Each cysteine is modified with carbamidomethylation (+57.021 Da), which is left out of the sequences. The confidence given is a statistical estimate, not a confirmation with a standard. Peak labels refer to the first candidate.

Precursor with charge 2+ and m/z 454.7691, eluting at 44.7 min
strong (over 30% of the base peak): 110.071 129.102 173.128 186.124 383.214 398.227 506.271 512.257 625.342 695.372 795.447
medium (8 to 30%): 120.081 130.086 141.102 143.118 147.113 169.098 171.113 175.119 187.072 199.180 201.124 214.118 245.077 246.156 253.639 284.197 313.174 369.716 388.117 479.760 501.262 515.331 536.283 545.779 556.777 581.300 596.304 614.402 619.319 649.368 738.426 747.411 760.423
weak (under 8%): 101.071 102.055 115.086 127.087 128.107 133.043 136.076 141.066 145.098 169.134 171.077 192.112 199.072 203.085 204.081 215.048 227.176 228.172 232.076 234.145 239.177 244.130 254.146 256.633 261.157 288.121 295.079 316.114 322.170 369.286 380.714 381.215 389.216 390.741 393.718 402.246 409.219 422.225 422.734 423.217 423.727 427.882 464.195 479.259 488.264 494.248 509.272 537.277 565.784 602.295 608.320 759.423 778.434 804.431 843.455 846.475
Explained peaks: [(175.12, "y1+"), (246.16, "y2+"), (383.21, "y3+"), (512.26, "y4+"), (256.63, "y4++"), (625.34, "y5+"), (313.17, "y5++"), (738.43, "y6+"), (369.72, "y6++"), (795.45, "y7+"), (398.23, "y7++"), (171.11, "b2+"), (284.20, "b3+"), (494.25, "y4-H2O+"), (608.32, "y5-NH3+"), (143.12, "a2+"), (102.06, "imm(E)"), (110.07, "imm(H)")]
Interpretation: LGLLEHAR 0.99
Chemical formula: C40H69N13O11
Calculated monoisotopic mass: 907.5240 Da
Mass error: -0.3 ppm
Matched intensity: 39%
From protein: V-type ATP synthase subunit D (DW712_18230, A0A139LAP1)
Position in protein: 139-146
Taxon: Bacteroides intestinalis
Neutral mass: 907.524 Da
Stretches of unproven order: none

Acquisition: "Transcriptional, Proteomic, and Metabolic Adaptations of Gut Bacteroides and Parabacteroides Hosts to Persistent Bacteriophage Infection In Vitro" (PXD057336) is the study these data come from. Enzyme: trypsin. The instrument in this experiment was Orbitrap Exploris 480; ions were fragmented by HCD.